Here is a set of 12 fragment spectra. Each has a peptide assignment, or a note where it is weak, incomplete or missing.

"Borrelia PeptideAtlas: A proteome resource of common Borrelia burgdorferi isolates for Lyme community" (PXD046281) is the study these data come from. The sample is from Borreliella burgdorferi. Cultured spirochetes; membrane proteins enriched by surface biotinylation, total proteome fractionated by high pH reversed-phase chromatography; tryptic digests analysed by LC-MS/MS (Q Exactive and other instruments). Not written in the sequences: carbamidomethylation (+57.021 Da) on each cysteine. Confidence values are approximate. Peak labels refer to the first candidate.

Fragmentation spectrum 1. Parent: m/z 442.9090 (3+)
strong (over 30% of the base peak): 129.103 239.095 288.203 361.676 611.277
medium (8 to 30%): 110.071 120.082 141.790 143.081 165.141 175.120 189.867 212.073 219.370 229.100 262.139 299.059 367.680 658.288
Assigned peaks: nothing assigned
Putative IDs: unknown

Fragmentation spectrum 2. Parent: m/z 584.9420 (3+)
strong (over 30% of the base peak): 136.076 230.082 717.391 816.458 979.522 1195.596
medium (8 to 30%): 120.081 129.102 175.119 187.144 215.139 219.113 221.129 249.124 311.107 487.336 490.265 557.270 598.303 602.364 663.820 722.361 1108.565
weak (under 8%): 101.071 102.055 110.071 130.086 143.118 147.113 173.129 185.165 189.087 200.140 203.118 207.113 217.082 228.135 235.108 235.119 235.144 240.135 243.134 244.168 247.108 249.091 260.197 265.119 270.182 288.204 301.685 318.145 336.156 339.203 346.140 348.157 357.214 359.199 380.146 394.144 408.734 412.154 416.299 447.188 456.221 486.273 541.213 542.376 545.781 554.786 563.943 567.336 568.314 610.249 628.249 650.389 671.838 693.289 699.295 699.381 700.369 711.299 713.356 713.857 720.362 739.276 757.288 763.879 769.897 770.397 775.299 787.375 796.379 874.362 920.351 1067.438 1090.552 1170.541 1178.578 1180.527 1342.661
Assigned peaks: nothing assigned
Putative IDs: no confident match

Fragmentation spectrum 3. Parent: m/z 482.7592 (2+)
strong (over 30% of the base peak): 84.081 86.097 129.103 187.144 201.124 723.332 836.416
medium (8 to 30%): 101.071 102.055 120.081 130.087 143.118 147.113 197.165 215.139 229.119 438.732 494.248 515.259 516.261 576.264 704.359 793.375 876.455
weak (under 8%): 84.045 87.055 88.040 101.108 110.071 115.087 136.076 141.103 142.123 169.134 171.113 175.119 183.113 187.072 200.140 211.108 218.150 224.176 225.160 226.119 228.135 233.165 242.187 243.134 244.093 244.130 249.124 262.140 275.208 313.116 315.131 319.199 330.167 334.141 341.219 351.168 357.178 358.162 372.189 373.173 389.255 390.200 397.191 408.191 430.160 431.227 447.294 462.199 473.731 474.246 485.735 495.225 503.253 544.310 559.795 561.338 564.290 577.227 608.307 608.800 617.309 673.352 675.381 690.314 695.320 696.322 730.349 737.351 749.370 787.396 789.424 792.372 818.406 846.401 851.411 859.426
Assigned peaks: 84.081 is Imm-K-NH3, 86.097 is Imm-L/I, 87.055 is Imm-N, 101.108 is a1, 129.103 is y1-H2O, 130.087 is y1-NH3, 147.113 is y1, 224.176 is b2-H2O, 225.160 is b2-NH3, 242.187 is b2, 244.130 is y2-H2O, 262.140 is y2, 462.199 is int SLM[Oxidation]N, 474.246 is parent-NH3^2, 723.332 is y6, 818.406 is b7, 836.416 is y7
Putative IDs:
* KLSLM[Oxidation]NN[Deamidated]K (likely, 80%)
* KLSLM[Oxidation]N[Deamidated]NK (long shot, 15%)

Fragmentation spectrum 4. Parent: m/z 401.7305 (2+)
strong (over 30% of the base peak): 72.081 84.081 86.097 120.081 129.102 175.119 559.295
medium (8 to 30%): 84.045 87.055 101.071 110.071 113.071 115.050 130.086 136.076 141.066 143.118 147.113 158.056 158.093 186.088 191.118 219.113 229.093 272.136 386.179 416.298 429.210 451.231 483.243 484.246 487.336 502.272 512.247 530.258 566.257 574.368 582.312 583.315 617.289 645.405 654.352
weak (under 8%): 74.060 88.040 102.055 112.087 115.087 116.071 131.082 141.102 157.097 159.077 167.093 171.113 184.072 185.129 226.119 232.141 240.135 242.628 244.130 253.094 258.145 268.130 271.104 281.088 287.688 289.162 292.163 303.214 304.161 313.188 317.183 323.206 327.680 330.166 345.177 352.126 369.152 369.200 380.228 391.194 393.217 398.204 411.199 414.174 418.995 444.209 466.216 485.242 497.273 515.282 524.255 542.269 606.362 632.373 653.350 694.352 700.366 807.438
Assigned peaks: 84.081 is Imm-K-NH3, 86.097 is Imm-L/I, 87.055 is Imm-N, 112.087 is Imm-R-NH3, 158.093 is y1-NH3, 175.119 is y1, 287.688 is y5^2, 303.214 is y2, 323.206 is y6^2, 416.298 is y3, 487.336 is y4, 574.368 is y5, 645.405 is y6
Putative IDs:
* [Acetyl]-NASALKR via the M+1 peak (likely, 75%)
* [Acetyl]-N[Deamidated]ASALKR (long shot, 15%)

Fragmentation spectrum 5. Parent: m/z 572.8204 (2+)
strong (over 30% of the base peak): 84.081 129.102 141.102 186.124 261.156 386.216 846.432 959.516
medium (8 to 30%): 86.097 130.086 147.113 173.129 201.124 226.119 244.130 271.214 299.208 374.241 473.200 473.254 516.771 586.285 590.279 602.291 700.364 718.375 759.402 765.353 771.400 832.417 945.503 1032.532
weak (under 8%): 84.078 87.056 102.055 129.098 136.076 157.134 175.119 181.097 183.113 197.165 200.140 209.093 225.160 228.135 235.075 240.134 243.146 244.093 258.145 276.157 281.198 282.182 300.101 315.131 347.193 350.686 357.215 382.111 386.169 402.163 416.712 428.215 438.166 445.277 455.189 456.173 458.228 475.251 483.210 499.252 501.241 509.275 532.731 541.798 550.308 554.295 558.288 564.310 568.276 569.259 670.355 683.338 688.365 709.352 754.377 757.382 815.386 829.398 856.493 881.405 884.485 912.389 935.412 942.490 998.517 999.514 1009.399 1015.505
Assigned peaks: nothing assigned
Putative IDs: unidentified

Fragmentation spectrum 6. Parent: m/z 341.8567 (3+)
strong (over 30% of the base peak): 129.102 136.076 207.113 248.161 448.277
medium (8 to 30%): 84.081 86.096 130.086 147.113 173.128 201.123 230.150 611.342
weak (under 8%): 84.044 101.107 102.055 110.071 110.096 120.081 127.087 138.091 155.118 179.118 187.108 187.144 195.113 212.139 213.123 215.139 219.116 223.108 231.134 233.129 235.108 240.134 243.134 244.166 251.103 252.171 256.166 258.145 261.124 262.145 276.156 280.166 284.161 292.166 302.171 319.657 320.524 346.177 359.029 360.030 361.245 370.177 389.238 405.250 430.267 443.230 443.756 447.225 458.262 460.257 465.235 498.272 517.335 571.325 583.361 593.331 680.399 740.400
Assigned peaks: nothing assigned
Putative IDs: none found

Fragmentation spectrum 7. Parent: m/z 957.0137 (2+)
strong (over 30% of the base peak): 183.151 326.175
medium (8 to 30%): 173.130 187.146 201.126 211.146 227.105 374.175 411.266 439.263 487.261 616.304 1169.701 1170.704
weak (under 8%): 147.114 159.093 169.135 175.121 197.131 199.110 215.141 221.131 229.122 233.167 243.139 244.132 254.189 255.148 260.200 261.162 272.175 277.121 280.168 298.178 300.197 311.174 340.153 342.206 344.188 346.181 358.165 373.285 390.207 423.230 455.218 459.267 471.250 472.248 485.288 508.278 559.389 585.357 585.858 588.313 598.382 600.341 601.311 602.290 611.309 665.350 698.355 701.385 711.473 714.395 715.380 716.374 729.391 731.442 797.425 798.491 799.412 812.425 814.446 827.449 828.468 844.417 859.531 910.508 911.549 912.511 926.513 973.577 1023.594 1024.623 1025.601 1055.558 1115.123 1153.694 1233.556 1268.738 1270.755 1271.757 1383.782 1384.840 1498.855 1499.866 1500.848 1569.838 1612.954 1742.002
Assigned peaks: nothing assigned
Putative IDs: unknown

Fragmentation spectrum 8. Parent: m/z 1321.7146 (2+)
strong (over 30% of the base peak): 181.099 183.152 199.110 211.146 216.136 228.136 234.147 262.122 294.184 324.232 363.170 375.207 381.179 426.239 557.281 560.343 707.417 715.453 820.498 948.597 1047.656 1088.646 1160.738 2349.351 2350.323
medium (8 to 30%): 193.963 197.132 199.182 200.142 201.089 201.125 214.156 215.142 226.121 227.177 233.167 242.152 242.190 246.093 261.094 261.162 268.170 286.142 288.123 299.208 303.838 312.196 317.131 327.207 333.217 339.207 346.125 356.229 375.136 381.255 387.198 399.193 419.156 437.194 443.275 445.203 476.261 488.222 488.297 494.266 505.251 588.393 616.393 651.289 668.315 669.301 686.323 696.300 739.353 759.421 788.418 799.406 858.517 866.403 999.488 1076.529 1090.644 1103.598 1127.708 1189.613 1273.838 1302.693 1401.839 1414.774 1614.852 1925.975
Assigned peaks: nothing assigned
Putative IDs: no confident match

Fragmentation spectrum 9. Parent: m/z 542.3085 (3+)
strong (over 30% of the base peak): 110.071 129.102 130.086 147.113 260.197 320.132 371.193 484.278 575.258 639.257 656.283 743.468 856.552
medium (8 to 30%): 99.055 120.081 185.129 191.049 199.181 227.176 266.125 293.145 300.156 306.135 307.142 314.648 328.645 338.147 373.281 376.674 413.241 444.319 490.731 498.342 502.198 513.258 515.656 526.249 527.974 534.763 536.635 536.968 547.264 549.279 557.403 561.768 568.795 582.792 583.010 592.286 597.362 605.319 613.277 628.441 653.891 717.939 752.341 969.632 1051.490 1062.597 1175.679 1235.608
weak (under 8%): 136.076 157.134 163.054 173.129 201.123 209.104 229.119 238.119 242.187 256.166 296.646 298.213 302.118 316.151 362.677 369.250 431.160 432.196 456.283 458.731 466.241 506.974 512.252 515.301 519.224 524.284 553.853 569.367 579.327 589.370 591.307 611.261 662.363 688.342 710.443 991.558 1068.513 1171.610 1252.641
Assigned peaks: 110.071 is Imm-H, 129.102 is y1-H2O, 130.086 is y1-NH3, 147.113 is y1, 242.187 is y2-H2O, 256.166 is int AIA, 260.197 is y2, 298.213 is int IAL, 300.156 is int IDA, 320.132 is int EAH-H2O, 338.147 is int EAH, 369.250 is int AIAL, 371.193 is int DAIA, 373.281 is y3, 413.241 is int IIDA, 444.319 is y4, 466.241 is int KEAH, 553.853 is y10^2, 557.403 is y5, 589.370 is y11^2, 628.441 is y6, 653.891 is y12^2, 717.939 is y13^2, 743.468 is y7, 856.552 is y8, 969.632 is y9
Putative IDs:
* [Acetyl]-M[Oxidation]KEAHIIDAIALIK via the M+1 peak (near certain, 99%)
Calculated mass: 1622.9066 Da; Share of listed intensity explained: 45%

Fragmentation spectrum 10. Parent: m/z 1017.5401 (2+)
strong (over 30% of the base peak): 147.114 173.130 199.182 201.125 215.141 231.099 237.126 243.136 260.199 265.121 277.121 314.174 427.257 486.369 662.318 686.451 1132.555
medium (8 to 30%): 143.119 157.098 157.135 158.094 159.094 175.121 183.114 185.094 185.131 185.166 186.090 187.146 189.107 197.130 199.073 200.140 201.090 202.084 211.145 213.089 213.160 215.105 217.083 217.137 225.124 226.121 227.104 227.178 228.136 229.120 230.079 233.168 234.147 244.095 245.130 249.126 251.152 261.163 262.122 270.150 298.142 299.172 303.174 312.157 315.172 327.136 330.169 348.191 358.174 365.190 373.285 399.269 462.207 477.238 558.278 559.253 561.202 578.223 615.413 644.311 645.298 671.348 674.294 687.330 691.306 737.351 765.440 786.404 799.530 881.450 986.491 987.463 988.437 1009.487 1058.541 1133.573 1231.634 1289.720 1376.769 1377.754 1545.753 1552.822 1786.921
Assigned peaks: nothing assigned
Putative IDs: unassigned

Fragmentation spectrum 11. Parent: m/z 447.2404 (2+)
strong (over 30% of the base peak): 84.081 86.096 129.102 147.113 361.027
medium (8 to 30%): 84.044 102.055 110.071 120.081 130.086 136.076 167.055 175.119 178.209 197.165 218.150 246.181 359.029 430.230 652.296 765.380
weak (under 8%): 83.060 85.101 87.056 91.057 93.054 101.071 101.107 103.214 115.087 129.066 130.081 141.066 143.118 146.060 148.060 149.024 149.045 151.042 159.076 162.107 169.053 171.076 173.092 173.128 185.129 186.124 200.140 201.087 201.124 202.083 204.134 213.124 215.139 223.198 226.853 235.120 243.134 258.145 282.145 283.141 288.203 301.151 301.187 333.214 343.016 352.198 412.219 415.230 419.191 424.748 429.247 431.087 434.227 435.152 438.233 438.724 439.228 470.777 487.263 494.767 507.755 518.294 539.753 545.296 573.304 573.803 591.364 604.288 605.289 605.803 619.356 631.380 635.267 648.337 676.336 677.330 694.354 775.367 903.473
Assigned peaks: 84.044 is Imm-E-H2O, 84.081 is Imm-K-NH3, 101.107 is a1, 102.055 is Imm-E, 120.081 is Imm-F, 129.102 is y1-H2O, 130.086 is y1-NH3, 147.113 is y1, 186.124 is b2, 200.140 is y2-H2O, 201.124 is y2-NH3, 218.150 is y2, 415.230 is b4-NH3, 438.233 is parent-H2O^2, 438.724 is parent-NH3^2, 648.337 is a6, 676.336 is b6, 677.330 is b6+i, 765.380 is y7
Putative IDs:
* KGVFN[Deamidated]EAK (near certain, 99%)
Calculated mass: 892.4654 Da; Precursor error: +0.9 ppm; Share of listed intensity explained: 43%

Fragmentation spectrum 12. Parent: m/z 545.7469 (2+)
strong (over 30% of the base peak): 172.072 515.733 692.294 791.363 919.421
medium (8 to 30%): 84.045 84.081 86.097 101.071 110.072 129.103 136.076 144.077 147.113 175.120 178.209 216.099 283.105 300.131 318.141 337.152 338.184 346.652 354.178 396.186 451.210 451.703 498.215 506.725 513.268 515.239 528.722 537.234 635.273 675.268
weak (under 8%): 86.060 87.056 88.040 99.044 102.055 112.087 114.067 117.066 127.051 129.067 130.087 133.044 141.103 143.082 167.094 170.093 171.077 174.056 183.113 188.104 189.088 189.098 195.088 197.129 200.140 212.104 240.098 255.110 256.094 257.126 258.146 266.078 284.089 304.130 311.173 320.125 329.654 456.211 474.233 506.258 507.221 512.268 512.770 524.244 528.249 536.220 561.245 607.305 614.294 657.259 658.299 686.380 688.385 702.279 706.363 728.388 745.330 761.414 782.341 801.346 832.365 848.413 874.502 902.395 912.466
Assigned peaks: 84.045 is Imm-Q-NH3, 101.071 is Imm-Q, 110.072 is Imm-H, 112.087 is Imm-R-NH3, 133.044 is Imm-C(cam), 136.076 is Imm-Y, 143.082 is a1, 171.077 is b1, 175.120 is y1, 318.141 is y4^2, 338.184 is y2, 346.652 is y5^2, 396.186 is y6^2, 451.703 is y7-NH3^2, 498.215 is y3, 635.273 is y4, 675.268 is y5-NH3, 692.294 is y5, 791.363 is y6, 902.395 is y7-NH3, 919.421 is y7
Putative IDs:
* [Acetyl]-QQVGHCYR via the M+1 peak (likely, 70%)
* [Acetyl]-QQ[Deamidated]VGHCYR (long shot, 10%)
* [Acetyl]-Q[Deamidated]QVGHCYR (long shot, 5%)